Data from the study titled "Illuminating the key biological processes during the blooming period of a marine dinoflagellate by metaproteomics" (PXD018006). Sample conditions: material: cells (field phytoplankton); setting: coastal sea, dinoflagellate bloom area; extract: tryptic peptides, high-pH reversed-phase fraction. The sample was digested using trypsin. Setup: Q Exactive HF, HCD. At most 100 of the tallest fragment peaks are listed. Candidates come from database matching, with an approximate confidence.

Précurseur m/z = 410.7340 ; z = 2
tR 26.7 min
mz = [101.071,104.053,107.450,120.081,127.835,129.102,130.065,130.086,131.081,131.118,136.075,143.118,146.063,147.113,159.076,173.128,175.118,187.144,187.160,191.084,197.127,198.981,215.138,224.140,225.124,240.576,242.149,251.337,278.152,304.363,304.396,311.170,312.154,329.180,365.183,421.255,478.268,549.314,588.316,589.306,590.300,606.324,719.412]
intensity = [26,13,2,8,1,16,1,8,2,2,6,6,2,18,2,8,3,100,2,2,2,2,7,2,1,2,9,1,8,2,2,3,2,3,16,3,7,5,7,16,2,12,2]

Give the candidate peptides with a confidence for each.
TLQLSMK
Confidence: 99%

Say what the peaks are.
imm Q at 101.071, imm M at 104.053, y1-18 at 129.102, y1-17 at 130.086, y1 at 147.113, a2 at 187.144, b2-18 at 197.127, b2 at 215.138, LQ internal at 242.149, y2 at 278.152, QLS-18 internal at 311.170, QLS internal at 329.180, y3 at 365.183, y4 at 478.268, y5-18 at 588.316, y5 at 606.324, y6 at 719.412

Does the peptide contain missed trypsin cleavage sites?
No missed cleavages.

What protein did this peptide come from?
Phosphonoacetaldehyde hydrolase (PCOR1329_LOCUS9757, A0ABN9Q8K8, Prorocentrum cordatum), residues 33 to 39.